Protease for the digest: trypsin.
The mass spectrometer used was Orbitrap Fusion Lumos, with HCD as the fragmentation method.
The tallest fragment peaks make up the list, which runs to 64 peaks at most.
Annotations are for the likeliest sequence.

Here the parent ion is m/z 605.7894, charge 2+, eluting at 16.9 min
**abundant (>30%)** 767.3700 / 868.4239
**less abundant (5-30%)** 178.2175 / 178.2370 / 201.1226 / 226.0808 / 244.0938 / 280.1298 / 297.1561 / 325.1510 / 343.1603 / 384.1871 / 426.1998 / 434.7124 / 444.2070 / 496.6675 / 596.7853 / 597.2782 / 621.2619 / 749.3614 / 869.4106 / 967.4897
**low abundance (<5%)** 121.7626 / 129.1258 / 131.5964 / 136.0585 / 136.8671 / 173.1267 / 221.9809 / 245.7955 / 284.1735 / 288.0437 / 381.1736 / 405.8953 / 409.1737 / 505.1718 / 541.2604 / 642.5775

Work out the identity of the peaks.
int(VT) (201.12); b2-H2O (226.08); b2 (244.09); y2 (284.17); b3-H2O (325.15); b3 (343.16); y6²⁺ (384.19); b4-H2O (426.20); y7²⁺ (434.71); b4 (444.21); b5 (541.26); p-H2O²⁺ (596.79); p-NH3²⁺ (597.28); int(PEEQH) (621.26); y6-H2O (749.36); y6 (767.37); y7 (868.42); y8 (967.49)

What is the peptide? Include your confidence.
ENVTPEEQHK
Probability: 0.99

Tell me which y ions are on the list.
y2, y6, y7 and y8.